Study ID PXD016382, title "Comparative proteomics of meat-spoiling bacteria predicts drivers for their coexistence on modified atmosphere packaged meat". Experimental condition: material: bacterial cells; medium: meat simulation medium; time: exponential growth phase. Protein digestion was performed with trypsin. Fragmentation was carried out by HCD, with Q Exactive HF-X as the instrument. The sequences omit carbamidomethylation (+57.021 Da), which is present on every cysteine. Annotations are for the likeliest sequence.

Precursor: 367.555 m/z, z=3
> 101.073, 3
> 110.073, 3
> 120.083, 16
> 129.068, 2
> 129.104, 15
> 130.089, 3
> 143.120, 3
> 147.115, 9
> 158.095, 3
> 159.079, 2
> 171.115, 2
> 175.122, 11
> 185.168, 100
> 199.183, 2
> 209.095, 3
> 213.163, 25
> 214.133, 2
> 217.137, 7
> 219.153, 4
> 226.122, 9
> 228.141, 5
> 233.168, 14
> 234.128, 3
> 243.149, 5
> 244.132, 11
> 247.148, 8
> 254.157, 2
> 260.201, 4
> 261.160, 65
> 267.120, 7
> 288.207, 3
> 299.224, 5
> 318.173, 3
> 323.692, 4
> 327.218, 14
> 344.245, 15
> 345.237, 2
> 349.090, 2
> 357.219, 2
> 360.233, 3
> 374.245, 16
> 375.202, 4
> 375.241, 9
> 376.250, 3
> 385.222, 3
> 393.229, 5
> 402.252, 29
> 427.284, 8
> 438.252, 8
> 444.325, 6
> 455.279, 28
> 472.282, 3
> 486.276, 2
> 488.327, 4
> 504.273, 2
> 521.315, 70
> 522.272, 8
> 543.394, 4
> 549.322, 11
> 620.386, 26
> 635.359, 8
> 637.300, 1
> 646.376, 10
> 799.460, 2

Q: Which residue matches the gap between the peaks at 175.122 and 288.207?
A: gap=113.085; residue=leucine or isoleucine (L/I); residue mass=113.084

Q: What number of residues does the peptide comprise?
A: 10 residues long.

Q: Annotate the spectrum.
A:
* 101.073 = immonium Q
* 120.083 = immonium F
* 158.095 = y1-NH3
* 175.122 = y1
* 214.133 = b2
* 228.141 = b4^2+
* 288.207 = y2
* 299.224 = a3
* 323.692 = y6^2+
* 327.218 = b3
* 385.222 = y4-NH3
* 402.252 = y4
* 427.284 = a4
* 438.252 = b4-NH3
* 455.279 = b4
* 486.276 = int(LQPF)
* 549.322 = y5
* 646.376 = y6

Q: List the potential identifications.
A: RGLQPFGGIR - 0.99